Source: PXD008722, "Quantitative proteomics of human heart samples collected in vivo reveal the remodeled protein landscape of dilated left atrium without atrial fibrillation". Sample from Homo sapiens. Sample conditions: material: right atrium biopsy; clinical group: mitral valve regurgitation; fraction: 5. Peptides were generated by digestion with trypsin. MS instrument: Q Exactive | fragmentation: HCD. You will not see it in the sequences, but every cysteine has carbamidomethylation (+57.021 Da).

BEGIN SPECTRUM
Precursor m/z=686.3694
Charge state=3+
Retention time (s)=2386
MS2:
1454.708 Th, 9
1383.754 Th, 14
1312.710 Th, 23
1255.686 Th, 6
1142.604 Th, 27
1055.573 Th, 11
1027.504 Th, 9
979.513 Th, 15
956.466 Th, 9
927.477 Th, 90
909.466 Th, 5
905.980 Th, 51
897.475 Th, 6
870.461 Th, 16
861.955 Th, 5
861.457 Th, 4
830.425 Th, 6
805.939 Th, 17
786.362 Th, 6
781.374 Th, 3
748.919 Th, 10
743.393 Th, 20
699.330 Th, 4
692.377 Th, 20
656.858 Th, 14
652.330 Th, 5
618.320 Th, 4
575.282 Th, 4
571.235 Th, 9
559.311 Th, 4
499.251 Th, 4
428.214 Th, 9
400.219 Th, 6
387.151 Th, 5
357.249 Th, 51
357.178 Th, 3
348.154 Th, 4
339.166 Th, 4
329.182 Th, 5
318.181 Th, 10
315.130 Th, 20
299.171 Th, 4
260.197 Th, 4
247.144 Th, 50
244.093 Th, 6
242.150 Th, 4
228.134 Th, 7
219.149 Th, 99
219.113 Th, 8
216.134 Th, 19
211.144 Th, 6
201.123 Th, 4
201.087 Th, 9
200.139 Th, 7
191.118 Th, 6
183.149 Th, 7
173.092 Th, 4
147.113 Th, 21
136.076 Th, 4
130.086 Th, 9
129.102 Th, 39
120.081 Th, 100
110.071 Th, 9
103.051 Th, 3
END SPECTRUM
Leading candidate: VFAENLAGLSKPSPSSDPIK (prob. 99%)
Mods: none
Chemical formula: C92H149N23O30
Mass error: +1.1 ppm
Species: Homo sapiens
Measured neutral mass: 2056.086 Da
Order not shown by the fragments: P14-S15, S16-D17
Annotation: Imm-F (120.081) | y1-H2O (129.102) | y1-NH3 (130.086) | y1 (147.113) | int. AE-CO (173.092) | int. PI-CO (183.149) | int. FA-CO (191.118) | int. NL-CO (200.139) | int. AE (201.087) | int. LS (201.123) | int. PI (211.144) | int. SK (216.134) | int. FA (219.113) | a2 (219.149) | int. NL (228.134) | int. LAG (242.150) | int. EN (244.093) | b2 (247.144) | y2 (260.197) | int. NLA (299.171) | int. AEN (315.130) | b3 (318.181) | int. AGLS (329.182) | int. ENL-H2O (339.166) | int. FAE (348.154) | int. ENL (357.178) | y3 (357.249) | int. PSSD (387.151) | int. SKPS (400.219) | int. AENL (428.214) | y5 (559.311) | int. PSPSSD (571.235) | y13++ (656.858) | y14++ (692.377) | y7 (743.393) | y15++ (748.919) | y16++ (805.939) | y8 (830.425) | y17-H2O++ (861.457) | y17-NH3++ (861.955) | y17++ (870.461) | b9-H2O (897.475) | y18++ (905.980) | y9-H2O (909.466) | y9 (927.477) | y19++ (979.513) | y10 (1055.573) | y11 (1142.604) | y12 (1255.686) | y13 (1312.710) | y14 (1383.754)